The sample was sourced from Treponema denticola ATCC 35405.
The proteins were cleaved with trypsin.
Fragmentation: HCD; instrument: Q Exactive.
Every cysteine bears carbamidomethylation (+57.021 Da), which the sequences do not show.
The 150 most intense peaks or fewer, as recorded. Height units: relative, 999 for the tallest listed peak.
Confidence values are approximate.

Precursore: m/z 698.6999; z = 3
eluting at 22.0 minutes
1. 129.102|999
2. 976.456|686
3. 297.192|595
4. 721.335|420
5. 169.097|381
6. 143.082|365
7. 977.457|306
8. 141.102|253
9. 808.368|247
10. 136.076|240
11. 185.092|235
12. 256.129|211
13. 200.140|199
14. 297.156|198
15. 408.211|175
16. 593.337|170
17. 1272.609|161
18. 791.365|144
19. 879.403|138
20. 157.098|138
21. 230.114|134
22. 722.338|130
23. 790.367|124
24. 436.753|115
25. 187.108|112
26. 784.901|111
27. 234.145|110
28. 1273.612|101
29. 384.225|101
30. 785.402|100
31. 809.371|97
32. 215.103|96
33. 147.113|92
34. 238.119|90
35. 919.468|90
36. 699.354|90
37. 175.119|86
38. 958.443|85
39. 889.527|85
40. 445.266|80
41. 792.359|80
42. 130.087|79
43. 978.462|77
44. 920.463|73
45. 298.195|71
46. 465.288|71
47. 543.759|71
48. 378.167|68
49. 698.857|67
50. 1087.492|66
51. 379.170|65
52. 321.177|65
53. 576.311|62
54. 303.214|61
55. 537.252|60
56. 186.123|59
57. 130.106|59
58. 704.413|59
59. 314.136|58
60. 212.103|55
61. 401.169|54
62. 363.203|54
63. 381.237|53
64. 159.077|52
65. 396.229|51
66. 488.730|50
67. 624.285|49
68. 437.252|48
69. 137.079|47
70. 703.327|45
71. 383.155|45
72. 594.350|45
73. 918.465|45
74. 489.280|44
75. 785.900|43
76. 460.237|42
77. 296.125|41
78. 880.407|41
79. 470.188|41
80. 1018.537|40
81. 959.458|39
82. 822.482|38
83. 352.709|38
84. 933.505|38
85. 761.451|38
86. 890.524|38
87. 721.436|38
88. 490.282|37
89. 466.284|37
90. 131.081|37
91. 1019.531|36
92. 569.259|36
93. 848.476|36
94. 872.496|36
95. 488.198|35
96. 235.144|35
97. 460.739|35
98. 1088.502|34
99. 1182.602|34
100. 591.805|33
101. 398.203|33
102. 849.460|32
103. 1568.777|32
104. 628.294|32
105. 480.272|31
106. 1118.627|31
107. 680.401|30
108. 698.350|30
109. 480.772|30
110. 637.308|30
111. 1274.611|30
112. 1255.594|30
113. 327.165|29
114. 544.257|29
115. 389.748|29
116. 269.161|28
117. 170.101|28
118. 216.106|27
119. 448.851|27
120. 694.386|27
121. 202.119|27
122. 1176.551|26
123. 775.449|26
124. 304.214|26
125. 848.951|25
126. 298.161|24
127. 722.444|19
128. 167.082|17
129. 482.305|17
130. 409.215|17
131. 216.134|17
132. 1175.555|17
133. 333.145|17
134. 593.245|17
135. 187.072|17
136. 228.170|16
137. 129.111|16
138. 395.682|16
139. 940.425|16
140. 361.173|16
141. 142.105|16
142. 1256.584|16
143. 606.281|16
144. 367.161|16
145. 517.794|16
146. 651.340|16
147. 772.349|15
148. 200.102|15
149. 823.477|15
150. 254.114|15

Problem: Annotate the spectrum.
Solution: 147.113: y1, 234.145: y2, 321.177: y3, 408.211: y4, 537.252: y5, 624.285: y6, 721.335: y7, 361.173: y7(2+), 808.368: y8, 879.403: y9, 976.456: y10, 488.730: y10(2+), 1175.555: y12, 1272.609: y13, 1568.777: y16, 784.901: y16(2+), 848.951: y17(2+), 651.340: y20(3+), 143.082: b2, 230.114: b3, 327.165: b4, 398.203: b5, 694.386: b8, 822.482: b9, 1118.627: b12, 129.102: y1-H2O, 130.087: y1-NH3, 216.134: y2-H2O, 606.281: y6-H2O, 703.327: y7-H2O, 790.367: y8-H2O, 395.682: y8-H2O(2+), 958.443: y10-H2O, 1087.492: y11-NH3, 543.759: y11-H2O(2+), 1255.594: y13-NH3, 628.294: y13-NH3(2+), 212.103: b3-H2O, 202.119: a3, 238.119: int ASP-H2O, 256.129: int ASP, 296.125: int PSE-H2O, 297.156: int PAQ, 297.192: int PAK, 314.136: int PSE, 384.225: int SPAK, 401.169: int SPSE, 488.198: int PSESS, 569.259: int PASPSE, 593.337: int PAKPAQ, 130.106: y1-H2O isotope, 298.161: int PAQ isotope, 298.195: int PAK isotope, 409.215: y4 isotope, 544.257: y11-H2O(2+) isotope, 722.338: y7 isotope, 785.402: y16(2+) isotope, 785.900: y16(2+) 2nd isotope, 809.371: y8 isotope, 849.460: y17(2+) isotope, 880.407: y9 isotope, 977.457: y10 isotope, 978.462: y10 2nd isotope, 1088.502: y11-NH3 isotope, 1273.612: y13 isotope, 1274.611: y13 2nd isotope

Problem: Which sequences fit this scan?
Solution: AASPAKPAKPAQPASPSESSSK
Confidence: 99%